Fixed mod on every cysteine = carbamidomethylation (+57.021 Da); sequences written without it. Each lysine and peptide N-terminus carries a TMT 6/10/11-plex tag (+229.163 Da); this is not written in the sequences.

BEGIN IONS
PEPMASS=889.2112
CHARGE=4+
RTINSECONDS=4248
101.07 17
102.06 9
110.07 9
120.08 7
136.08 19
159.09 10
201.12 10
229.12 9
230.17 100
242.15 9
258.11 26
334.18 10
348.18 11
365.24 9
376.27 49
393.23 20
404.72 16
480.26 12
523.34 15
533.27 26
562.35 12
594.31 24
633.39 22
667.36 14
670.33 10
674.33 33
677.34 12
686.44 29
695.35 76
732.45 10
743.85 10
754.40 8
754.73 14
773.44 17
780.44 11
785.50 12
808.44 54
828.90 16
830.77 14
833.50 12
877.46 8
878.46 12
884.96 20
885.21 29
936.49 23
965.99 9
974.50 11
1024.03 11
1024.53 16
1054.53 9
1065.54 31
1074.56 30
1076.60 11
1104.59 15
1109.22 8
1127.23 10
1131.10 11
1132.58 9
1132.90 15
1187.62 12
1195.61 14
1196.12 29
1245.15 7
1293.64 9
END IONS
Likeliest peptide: YSNTLQEVELTVQKDRECESYFK, probability 0.99
Modifications: only the fixed ones; Elemental formula: C148[13C]12H252N35[15N]3O50S; Monoisotopic mass: 3552.8379 Da; Error: -6.2 ppm; Intensity explained: 73%; Cleavages seen: 16 of 22; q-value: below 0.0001; Protein match: Granzyme B(G,H) (Gzmb, P04187); Residues whose order the peaks leave open: Q13-D15, R16-E19, S20-Y21
Interpreted peaks: [(101.07, "Imm-Q"), (102.06, "Imm-E"), (120.08, "Imm-F"), (136.08, "Imm-Y"), (201.12, "int. TV"), (229.12, "int. EV"), (230.17, "cleaved tag"), (242.15, "int. LQ"), (258.11, "int. QE"), (365.24, "a1"), (376.27, "y1"), (393.23, "b1"), (480.26, "b2"), (523.34, "y2"), (594.31, "b3"), (674.33, "y8(2+)"), (677.34, "b4-H2O"), (686.44, "int. TVQK"), (695.35, "b4"), (754.40, "y14(3+)"), (754.73, "y14(3+) M+1"), (773.44, "y4"), (780.44, "a5"), (808.44, "b5"), (884.96, "p-NH3(4+)"), (885.21, "p-NH3(4+) M+1"), (936.49, "b6"), (965.99, "y11-NH3(2+)"), (974.50, "y11(2+)"), (1024.03, "y12(2+)"), (1024.53, "y12(2+) M+1"), (1054.53, "y22(3+)"), (1065.54, "b7"), (1074.56, "y13(2+)"), (1131.10, "y14(2+)"), (1195.61, "y15(2+)"), (1196.12, "y15(2+) M+1"), (1245.15, "y16(2+)"), (1293.64, "b9")]

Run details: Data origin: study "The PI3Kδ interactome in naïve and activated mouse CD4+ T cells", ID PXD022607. Derived from Mus musculus. Sample conditions: material: CD4+ T cell blasts; extract: streptavidin affinity purification; mixed: p110δ-AviTag vs control pull-down, unstimulated vs TCR-stimulated. Digestion of the proteins employed trypsin. Fragmentation by HCD; spectra measured on Q Exactive Plus.